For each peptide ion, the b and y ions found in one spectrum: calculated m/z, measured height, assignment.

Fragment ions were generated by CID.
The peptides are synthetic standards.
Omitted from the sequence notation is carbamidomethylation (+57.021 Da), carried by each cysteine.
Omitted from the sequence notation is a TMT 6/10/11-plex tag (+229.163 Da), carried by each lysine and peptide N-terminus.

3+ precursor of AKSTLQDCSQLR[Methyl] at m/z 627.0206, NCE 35
<pre>
mz 189.135 intens 9 y(1)
mz 301.207 intens 5 b(1)
mz 302.219 intens 3 y(2)
mz 329.736 intens 6 b(2)²⁺
mz 339.174 intens 1 y(5)²⁺
mz 373.252 intens 10 b(3)²⁺
mz 396.687 intens 1 y(6)²⁺
mz 423.776 intens 26 b(4)²⁺
mz 430.277 intens 3 y(3)
mz 480.318 intens 28 b(5)²⁺
mz 517.309 intens 9 y(4)
mz 544.347 intens 27 b(6)²⁺
mz 567.782 intens 4 y(9)²⁺
mz 601.861 intens 100 b(7)²⁺
mz 611.298 intens 8 y(10)²⁺
mz 658.465 intens 3 b(2)
mz 677.340 intens 62 y(5)
mz 681.876 intens 19 b(8)²⁺
mz 725.392 intens 17 b(9)²⁺
mz 745.497 intens 2 b(3)
mz 789.422 intens 68 b(10)²⁺
mz 792.367 intens 22 y(6)
mz 845.964 intens 17 b(11)²⁺
mz 846.545 intens 24 b(4)
mz 920.425 intens 17 y(7)
mz 959.629 intens 4 b(5)
mz 1033.510 intens 11 y(8)
mz 1087.688 intens 1 b(6)
mz 1134.557 intens 3 y(9)
mz 1202.714 intens 1 b(7)
mz 1221.589 intens 5 y(10)
</pre>

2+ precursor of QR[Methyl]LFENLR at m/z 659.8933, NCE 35
<pre>
mz 288.203 intens 8 y(2)
mz 358.229 intens 24 b(1)
mz 394.753 intens 4 b(4)²⁺
mz 396.224 intens 3 y(6)²⁺
mz 402.246 intens 100 y(3)
mz 459.274 intens 25 b(5)²⁺
mz 481.283 intens 90 y(7)²⁺
mz 516.295 intens 44 b(6)²⁺
mz 528.346 intens 23 b(2)
mz 531.289 intens 11 y(4)
mz 572.837 intens 63 b(7)²⁺
mz 641.430 intens 11 b(3)
mz 678.357 intens 14 y(5)
mz 788.498 intens 15 b(4)
mz 791.441 intens 85 y(6)
mz 917.541 intens 98 b(5)
mz 961.558 intens 14 y(7)
mz 1031.583 intens 19 b(6)
mz 1144.668 intens 70 b(7)
</pre>

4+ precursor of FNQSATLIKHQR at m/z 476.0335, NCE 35
<pre>
mz 175.119 intens 1 y(1)
mz 220.622 intens 1 y(3)²⁺
mz 303.178 intens 3 y(2)
mz 304.198 intens 3 y(5)³⁺
mz 341.892 intens 4 y(6)³⁺
mz 375.575 intens 16 y(7)³⁺
mz 377.239 intens 19 b(1)
mz 399.251 intens 23 y(4)²⁺
mz 428.265 intens 7 y(9)³⁺
mz 440.236 intens 12 y(3)
mz 455.793 intens 24 y(5)²⁺
mz 491.282 intens 12 b(2)
mz 508.965 intens 5 y(11)³⁺
mz 512.335 intens 19 y(6)²⁺
mz 533.652 intens 5 b(10)³⁺
mz 562.859 intens 100 y(7)²⁺
mz 576.338 intens 4 b(11)³⁺
mz 598.377 intens 69 y(8)²⁺
mz 619.340 intens 15 b(3)
mz 641.893 intens 36 y(9)²⁺
mz 706.372 intens 5 b(4)
mz 777.409 intens 5 b(5)
</pre>

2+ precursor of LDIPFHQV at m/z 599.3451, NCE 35
<pre>
mz 246.145 intens 4 y(2)
mz 265.640 intens 4 y(4)²⁺
mz 343.254 intens 3 b(1)
mz 383.204 intens 10 y(3)
mz 428.222 intens 3 y(7)²⁺
mz 458.281 intens 27 b(2)
mz 476.776 intens 47 b(6)²⁺
mz 530.272 intens 1 y(4)
mz 540.806 intens 100 b(7)²⁺
mz 571.365 intens 24 b(3)
mz 627.325 intens 10 y(5)
mz 668.418 intens 2 b(4)
mz 740.409 intens 16 y(6)
mz 815.486 intens 36 b(5)
mz 855.436 intens 3 y(7)
mz 952.545 intens 28 b(6)
</pre>

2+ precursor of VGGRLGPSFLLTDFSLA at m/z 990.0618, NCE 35
<pre>
mz 329.239 intens 2 b(1)
mz 443.282 intens 1 b(3)
mz 477.290 intens 1 b(8)²⁺
mz 550.824 intens 4 b(9)²⁺
mz 599.383 intens 3 b(4)
mz 607.366 intens 9 b(10)²⁺
mz 663.908 intens 8 b(11)²⁺
mz 712.467 intens 2 b(5)
mz 714.432 intens 9 b(12)²⁺
mz 769.488 intens 3 b(6)
mz 771.946 intens 100 b(13)²⁺
mz 845.480 intens 20 b(14)²⁺
mz 866.541 intens 4 b(7)
mz 879.482 intens 24 y(8)
mz 888.996 intens 57 b(15)²⁺
mz 945.538 intens 21 b(16)²⁺
mz 953.573 intens 3 b(8)
mz 1100.641 intens 3 b(9)
mz 1213.725 intens 5 b(10)
mz 1326.810 intens 6 b(11)
mz 1427.857 intens 2 b(12)
mz 1542.884 intens 3 b(13)
mz 1650.885 intens 5 y(16)
mz 1689.953 intens 1 b(14)
</pre>

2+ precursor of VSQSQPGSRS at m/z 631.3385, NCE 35
<pre>
mz 262.151 intens 2 y(2)
mz 316.162 intens 4 y(6)²⁺
mz 329.239 intens 25 b(1)
mz 349.183 intens 3 y(3)
mz 406.204 intens 4 y(4)
mz 416.271 intens 10 b(2)
mz 467.223 intens 1 y(9)²⁺
mz 503.257 intens 37 y(5)
mz 544.329 intens 26 b(3)
mz 578.817 intens 100 b(9)²⁺
mz 631.316 intens 1 y(6)
mz 718.348 intens 14 y(7)
mz 759.420 intens 85 b(5)
mz 846.406 intens 10 y(8)
mz 856.473 intens 1 b(6)
mz 913.494 intens 6 b(7)
mz 933.438 intens 54 y(9)
mz 1000.526 intens 4 b(8)
</pre>

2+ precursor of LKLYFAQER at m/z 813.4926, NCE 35
<pre>
mz 304.162 intens 2 y(2)
mz 343.254 intens 14 b(1)
mz 432.220 intens 7 y(3)
mz 488.833 intens 31 b(4)²⁺
mz 503.257 intens 15 y(4)
mz 562.368 intens 43 b(5)²⁺
mz 597.886 intens 35 b(6)²⁺
mz 642.369 intens 20 y(8)²⁺
mz 650.326 intens 25 y(5)
mz 661.915 intens 86 b(7)²⁺
mz 700.512 intens 77 b(2)
mz 726.437 intens 100 b(8)²⁺
mz 926.473 intens 42 y(7)
mz 976.660 intens 33 b(4)
mz 1123.728 intens 35 b(5)
mz 1194.765 intens 21 b(6)
mz 1283.731 intens 31 y(8)
mz 1322.824 intens 17 b(7)
mz 1451.866 intens 69 b(8)
</pre>

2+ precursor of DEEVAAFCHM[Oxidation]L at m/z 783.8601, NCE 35
<pre>
mz 345.197 intens 6 b(1)
mz 416.196 intens 8 y(3)
mz 474.240 intens 2 b(2)
mz 576.227 intens 10 y(4)
mz 603.282 intens 6 b(3)
mz 644.795 intens 52 b(9)²⁺
mz 702.351 intens 12 b(4)
mz 718.313 intens 100 b(10)²⁺
mz 723.295 intens 12 y(5)
mz 773.388 intens 6 b(5)
mz 794.332 intens 2 y(6)
mz 844.425 intens 25 b(6)
mz 865.370 intens 6 y(7)
mz 964.438 intens 4 y(8)
mz 991.493 intens 23 b(7)
mz 1151.524 intens 23 b(8)
mz 1222.523 intens 4 y(10)
mz 1288.583 intens 4 b(9)
</pre>

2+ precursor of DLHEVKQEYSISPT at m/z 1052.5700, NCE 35
<pre>
mz 345.197 intens 7 b(1)
mz 458.281 intens 5 b(2)
mz 595.340 intens 7 b(3)
mz 641.348 intens 1 y(9)²⁺
mz 654.887 intens 8 b(7)²⁺
mz 719.409 intens 30 b(8)²⁺
mz 724.383 intens 12 b(4)
mz 800.940 intens 40 b(9)²⁺
mz 823.451 intens 10 b(5)
mz 844.456 intens 52 b(10)²⁺
mz 880.475 intens 1 y(13)²⁺
mz 900.998 intens 34 b(11)²⁺
mz 944.514 intens 100 b(12)²⁺
mz 993.041 intens 6 b(13)²⁺
mz 1180.709 intens 6 b(6)
mz 1281.689 intens 7 y(9)
mz 1308.768 intens 2 b(7)
mz 1380.757 intens 6 y(10)
mz 1437.810 intens 4 b(8)
mz 1509.800 intens 4 y(11)
mz 1600.874 intens 2 b(9)
mz 1646.859 intens 2 y(12)
mz 1759.943 intens 4 y(13)
mz 1800.990 intens 1 b(11)
</pre>